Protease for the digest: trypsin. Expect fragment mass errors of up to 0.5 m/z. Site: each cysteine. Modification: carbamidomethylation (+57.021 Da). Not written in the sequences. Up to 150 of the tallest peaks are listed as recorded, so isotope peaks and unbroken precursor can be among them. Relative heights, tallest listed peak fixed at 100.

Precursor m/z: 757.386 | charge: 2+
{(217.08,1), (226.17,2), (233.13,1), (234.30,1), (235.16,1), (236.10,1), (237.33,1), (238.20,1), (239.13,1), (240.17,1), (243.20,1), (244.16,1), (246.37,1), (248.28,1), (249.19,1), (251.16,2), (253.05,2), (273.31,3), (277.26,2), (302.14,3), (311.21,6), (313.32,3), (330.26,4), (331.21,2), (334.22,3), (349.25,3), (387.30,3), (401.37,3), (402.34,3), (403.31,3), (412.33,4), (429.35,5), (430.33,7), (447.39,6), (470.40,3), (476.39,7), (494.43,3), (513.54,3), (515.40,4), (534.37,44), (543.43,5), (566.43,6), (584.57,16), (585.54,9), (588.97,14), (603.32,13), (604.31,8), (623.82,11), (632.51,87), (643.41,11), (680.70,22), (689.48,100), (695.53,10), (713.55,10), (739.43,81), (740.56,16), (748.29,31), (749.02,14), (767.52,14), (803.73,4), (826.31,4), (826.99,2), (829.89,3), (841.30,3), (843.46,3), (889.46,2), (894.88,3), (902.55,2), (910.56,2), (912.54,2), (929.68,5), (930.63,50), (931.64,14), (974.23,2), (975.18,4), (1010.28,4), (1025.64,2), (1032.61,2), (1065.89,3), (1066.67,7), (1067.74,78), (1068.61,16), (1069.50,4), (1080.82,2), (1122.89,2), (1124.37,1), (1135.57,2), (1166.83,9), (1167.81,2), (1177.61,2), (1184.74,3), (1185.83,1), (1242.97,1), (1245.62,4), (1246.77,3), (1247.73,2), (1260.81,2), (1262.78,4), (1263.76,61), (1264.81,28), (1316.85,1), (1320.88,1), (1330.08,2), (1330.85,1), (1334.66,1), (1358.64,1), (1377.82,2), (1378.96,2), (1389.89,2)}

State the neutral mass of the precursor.
The neutral mass is 1512.757 Da, from (m/z − 1.00728) × 2.

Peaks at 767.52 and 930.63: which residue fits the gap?
Gap: 163.11 | Match: tyrosine (Y) | Residue mass: 163.06

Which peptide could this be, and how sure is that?
K(+8.01)NPVHYYQYQR(+10.01), very strong, 99%

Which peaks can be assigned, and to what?
313.32 = y2, 476.39 = y3, 767.52 = y5, 930.63 = y6, 1067.74 = y7, 534.37 = y7++, 1166.83 = y8, 1263.76 = y9, 632.51 = y9++, 1377.82 = y10, 689.48 = y10++, 251.16 = b2, 447.39 = b4, 584.57 = b5, 910.56 = b7, 330.26 = b3-H2O, 429.35 = b4-H2O, 430.33 = b4-NH3, 566.43 = b5-H2O, 1184.74 = b9-NH3, 748.29 = precursor-H2O++, 931.64 = y6 13C, 1068.61 = y7 13C, 1167.81 = y8 13C, 1185.83 = b9-NH3 13C, 1264.81 = y9 13C, 1378.96 = y10 13C